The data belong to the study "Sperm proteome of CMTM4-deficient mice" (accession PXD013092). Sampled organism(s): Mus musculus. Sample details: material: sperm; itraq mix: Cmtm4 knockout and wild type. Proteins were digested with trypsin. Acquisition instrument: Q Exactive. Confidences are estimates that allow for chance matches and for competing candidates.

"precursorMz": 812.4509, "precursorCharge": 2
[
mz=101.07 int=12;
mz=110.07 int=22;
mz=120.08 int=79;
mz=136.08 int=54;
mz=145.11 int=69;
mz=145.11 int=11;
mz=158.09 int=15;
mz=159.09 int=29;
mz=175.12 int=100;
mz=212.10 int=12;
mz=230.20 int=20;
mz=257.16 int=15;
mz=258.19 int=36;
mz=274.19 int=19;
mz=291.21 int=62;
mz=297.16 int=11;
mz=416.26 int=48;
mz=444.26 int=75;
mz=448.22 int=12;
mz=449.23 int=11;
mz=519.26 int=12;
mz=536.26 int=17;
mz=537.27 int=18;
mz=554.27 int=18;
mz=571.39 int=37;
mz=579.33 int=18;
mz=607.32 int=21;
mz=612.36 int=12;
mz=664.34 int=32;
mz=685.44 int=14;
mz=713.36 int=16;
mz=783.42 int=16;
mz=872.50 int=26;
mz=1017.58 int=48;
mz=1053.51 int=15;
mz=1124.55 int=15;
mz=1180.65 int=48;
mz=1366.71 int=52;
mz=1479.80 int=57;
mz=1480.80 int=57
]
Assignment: [iTRAQ4plex]-LGEYGFQNAILVR - tentative; alternatively [iTRAQ4plex]-LGEYGFQNALIVR - tentative
Leucine and isoleucine cannot be told apart here.
Observed mass: 1622.887 Da
Ion assignments for the leading candidate: {"immonium Q": 101.07, "immonium F": 120.08, "immonium Y": 136.08, "whole tag": 145.11, "y1-NH3": 158.09, "y1": 175.12, "a1": 230.20, "y2-NH3": 257.16, "b1": 258.19, "y2": 274.19, "a3": 416.26, "b3": 444.26, "y5": 571.39, "a4": 579.33, "b4": 607.32, "b5": 664.34, "y6": 685.44, "y9": 1017.58, "b8": 1053.51, "b9": 1124.55, "y10": 1180.65, "y12": 1366.71}